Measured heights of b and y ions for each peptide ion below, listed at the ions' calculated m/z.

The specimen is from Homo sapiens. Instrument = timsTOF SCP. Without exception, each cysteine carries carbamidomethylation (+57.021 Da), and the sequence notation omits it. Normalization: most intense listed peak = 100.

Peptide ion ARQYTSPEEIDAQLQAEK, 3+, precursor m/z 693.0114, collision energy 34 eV
{276.155, 44.4%} [y2]
{347.193, 60.9%} [y3]
{402.704, 78.8%} [b7 2+]
{467.225, 68.9%} [b8 2+]
{475.251, 100.0%} [y4]
{508.275, 74.2%} [y9 2+]
{519.267, 29.8%} [b4]
{531.746, 74.2%} [b9 2+]
{588.288, 29.8%} [b10 2+]
{588.335, 33.8%} [y5]
{620.315, 38.4%} [b5]
{681.320, 69.5%} [b12 2+]
{685.844, 54.3%} [y12 2+]
{707.347, 73.5%} [b6]
{716.394, 74.9%} [y6]
{729.360, 67.5%} [y13 2+]
{745.350, 83.4%} [b13 2+]
{787.431, 41.7%} [y7]
{901.439, 85.4%} [b16 2+]
{902.458, 71.5%} [y8]
{933.442, 56.9%} [b8]
{1015.542, 38.4%} [y9]
{1062.485, 49.7%} [b9]
{1144.584, 25.8%} [y10]
{1290.596, 27.1%} [b11]

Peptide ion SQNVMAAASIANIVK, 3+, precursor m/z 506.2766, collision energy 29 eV
{429.209, 100.0%} [b4]
{544.345, 69.5%} [y5]
{560.250, 93.3%} [b5]
{631.287, 8.6%} [b6]
{744.461, 84.8%} [y7]
{815.499, 83.8%} [y8]

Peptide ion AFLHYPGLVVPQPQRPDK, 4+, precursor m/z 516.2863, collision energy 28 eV
{370.706, 46.8%} [y6 2+]
{469.256, 34.6%} [b4]
{483.262, 100.0%} [y8 2+]
{532.796, 66.2%} [y9 2+]
{582.330, 16.0%} [y10 2+]
{597.837, 38.1%} [b11 2+]
{632.319, 25.5%} [b5]
{643.352, 68.4%} [y5]
{715.909, 32.5%} [y13 2+]
{740.405, 68.4%} [y6]
{786.393, 36.8%} [b7]
{868.464, 24.2%} [y7]
{899.477, 23.4%} [b8]
{965.516, 55.0%} [y8]
{998.546, 21.2%} [b9]
{1064.585, 4.3%} [y9]
{1097.614, 32.9%} [b10]

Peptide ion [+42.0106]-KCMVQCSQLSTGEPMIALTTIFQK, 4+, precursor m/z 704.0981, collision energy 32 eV
{462.184, 57.4%} [b3]
{561.252, 24.0%} [b4]
{775.418, 100.0%} [y14 2+]
{939.506, 80.9%} [y17 2+]
{1196.573, 36.6%} [b21 2+]

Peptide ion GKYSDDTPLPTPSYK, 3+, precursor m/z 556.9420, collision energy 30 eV
{346.684, 100.0%} [y6 2+]
{432.690, 97.2%} [b8 2+]
{494.261, 86.0%} [y4]
{666.273, 90.7%} [b6]
{692.361, 90.7%} [y6]
{767.321, 80.4%} [b7]
{805.445, 50.5%} [y7]
{864.373, 62.6%} [b8]
{902.498, 39.3%} [y8]

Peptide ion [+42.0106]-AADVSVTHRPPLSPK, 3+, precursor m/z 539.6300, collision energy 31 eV
{244.166, 25.4%} [y2]
{300.119, 41.1%} [b3]
{331.198, 49.1%} [y3]
{399.187, 18.2%} [b4]
{466.277, 29.7%} [y8 2+]
{486.219, 11.7%} [b5]
{516.801, 35.7%} [y9 2+]
{541.334, 18.5%} [y5]
{566.335, 22.7%} [y10 2+]
{609.851, 100.0%} [y11 2+]
{638.387, 22.4%} [y6]
{643.846, 22.7%} [b12 2+]
{659.385, 20.7%} [y12 2+]
{687.362, 21.9%} [b13 2+]
{716.899, 42.4%} [y13 2+]
{752.418, 29.2%} [y14 2+]
{794.488, 24.7%} [y7]
{931.547, 12.5%} [y8]
{1032.595, 5.2%} [y9]
{1218.695, 21.9%} [y11]

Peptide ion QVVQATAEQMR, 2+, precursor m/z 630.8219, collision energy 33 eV
{228.134, 28.5%} [b2]
{306.159, 41.7%} [y2]
{327.203, 37.5%} [b3]
{434.218, 19.2%} [y3]
{455.261, 37.0%} [b4]
{526.298, 34.0%} [b5]
{563.261, 34.5%} [y4]
{634.298, 37.5%} [y5]
{735.345, 71.9%} [y6]
{806.383, 100.0%} [y7]
{934.441, 75.3%} [y8]
{1033.510, 42.1%} [y9]